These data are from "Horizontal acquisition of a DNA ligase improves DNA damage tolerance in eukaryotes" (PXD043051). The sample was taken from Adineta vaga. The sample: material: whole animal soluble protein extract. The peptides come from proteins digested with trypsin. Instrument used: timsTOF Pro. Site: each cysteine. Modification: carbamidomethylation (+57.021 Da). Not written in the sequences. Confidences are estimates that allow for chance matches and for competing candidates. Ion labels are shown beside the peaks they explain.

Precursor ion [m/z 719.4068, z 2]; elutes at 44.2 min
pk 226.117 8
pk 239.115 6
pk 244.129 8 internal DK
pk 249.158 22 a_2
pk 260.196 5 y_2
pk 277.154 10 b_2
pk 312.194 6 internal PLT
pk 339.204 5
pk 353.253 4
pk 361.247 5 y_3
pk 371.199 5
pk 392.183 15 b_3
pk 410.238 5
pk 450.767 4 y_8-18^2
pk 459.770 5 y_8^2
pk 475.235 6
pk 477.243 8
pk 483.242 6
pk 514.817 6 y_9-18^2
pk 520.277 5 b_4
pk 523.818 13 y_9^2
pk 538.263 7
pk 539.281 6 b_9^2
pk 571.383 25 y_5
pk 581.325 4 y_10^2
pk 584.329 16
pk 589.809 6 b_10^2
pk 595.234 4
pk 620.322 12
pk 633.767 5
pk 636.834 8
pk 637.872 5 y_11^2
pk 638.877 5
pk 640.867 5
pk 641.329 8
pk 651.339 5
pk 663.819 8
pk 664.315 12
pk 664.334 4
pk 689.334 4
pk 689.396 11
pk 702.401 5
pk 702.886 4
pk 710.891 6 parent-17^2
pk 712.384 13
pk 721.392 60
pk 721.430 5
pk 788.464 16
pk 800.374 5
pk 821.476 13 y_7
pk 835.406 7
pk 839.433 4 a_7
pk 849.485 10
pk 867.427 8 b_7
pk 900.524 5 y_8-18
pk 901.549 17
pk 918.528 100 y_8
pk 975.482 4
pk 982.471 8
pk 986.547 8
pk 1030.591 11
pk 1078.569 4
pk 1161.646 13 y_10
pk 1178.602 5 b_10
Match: YLDKPSYPLTIK
Estimated probability: 0.99
Elemental formula: C69H108N14O19
Monoisotopic mass: 1436.7915 Da
Matched intensity: 47%
Bonds covered: 8 of 11
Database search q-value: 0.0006
Stretches of unproven order: S6-Y7, P8-L9, I11-K12